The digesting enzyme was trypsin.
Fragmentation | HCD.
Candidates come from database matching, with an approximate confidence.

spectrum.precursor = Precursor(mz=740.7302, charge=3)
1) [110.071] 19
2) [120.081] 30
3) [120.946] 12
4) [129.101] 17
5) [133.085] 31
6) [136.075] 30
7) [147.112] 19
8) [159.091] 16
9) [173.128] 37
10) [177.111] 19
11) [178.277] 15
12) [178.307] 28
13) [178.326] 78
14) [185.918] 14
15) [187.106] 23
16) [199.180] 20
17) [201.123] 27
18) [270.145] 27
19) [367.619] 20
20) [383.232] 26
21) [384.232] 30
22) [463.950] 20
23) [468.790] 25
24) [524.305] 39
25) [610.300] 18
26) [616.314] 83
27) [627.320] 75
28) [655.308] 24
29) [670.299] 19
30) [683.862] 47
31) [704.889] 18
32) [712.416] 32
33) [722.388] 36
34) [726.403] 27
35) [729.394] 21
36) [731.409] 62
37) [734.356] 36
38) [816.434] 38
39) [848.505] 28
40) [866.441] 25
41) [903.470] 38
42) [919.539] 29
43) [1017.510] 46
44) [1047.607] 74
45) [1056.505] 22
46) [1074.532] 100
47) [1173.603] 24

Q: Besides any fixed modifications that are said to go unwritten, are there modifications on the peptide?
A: No, nothing to report.

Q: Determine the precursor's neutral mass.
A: 2219.169 Da, obtained as 3 × (m/z − 1.00728).

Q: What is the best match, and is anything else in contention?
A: SLGIQHVLAQVGNSSLPEGWK (confidence 0.99)

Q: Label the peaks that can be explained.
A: 147.112 y1+ | 616.314 y5+ | 729.394 y6+ | 816.434 y7+ | 903.470 y8+ | 1017.510 y9+ | 1074.532 y10+ | 1173.603 y11+ | 201.123 b2+ | 848.505 b8+ | 919.539 b9+ | 1047.607 b10+ | 524.305 b10++ | 1056.505 y10-H2O+ | 173.128 a2+ | 110.071 H immonium | 159.091 W immonium

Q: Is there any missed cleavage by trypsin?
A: None.

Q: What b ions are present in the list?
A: b2, b8, b9 and b10.

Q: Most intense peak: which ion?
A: The signal at m/z 1074.532 is annotated y10+: the last 10 residues (GNSSLPEGWK), charge 1+.